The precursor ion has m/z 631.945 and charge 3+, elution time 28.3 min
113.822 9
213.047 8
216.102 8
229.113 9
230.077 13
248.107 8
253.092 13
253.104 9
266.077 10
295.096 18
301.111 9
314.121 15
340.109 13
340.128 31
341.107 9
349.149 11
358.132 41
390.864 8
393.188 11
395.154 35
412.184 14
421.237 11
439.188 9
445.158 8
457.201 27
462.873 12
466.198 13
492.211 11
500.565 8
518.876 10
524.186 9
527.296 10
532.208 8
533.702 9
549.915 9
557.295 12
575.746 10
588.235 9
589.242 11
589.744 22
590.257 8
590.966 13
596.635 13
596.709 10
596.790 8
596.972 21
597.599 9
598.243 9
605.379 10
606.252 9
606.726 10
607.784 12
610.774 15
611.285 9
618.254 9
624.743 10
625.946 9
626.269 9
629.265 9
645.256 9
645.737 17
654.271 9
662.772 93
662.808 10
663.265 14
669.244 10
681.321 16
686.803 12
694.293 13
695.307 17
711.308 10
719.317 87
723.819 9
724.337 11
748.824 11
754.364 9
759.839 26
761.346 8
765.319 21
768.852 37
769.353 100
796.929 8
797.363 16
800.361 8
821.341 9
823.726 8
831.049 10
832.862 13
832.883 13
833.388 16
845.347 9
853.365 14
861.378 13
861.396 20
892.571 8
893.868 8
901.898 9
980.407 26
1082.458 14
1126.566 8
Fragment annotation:
* 765.319 = y6+
* 980.407 = y8+
* 662.772 = y11++
* 719.317 = y12++
* 768.852 = y13++
* 832.883 = y14++
* 861.396 = y15++
* 230.077 = b2+
* 358.132 = b3+
* 457.201 = b4+
* 759.839 = b13++
* 654.271 = y11-NH3++
* 340.128 = b3-H2O+
* 341.107 = b3-NH3+
* 439.188 = b4-H2O+
* 625.946 = prec-H2O+++
* 626.269 = prec-NH3+++
* 833.388 = y14++ isotope
Proposed sequence: (cam)-DGQVINETSQHHDDLE, 0.80; D(cam)GQVINETSQHHDDLE, 0.10
Protein match: Vimentin (VIM, P08670) | Residues: 451-466 | Measured neutral mass: 1892.813 Da

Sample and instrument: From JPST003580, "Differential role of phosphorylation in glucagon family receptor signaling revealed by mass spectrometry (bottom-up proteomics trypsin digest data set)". Taxon: Homo sapiens. The sample: strain: FreeStyle 293-F; material: cells; treatment: biotinylated GCGR antagonist; dose: 1 µM; time: 10 min. The digest was prepared with trypsin.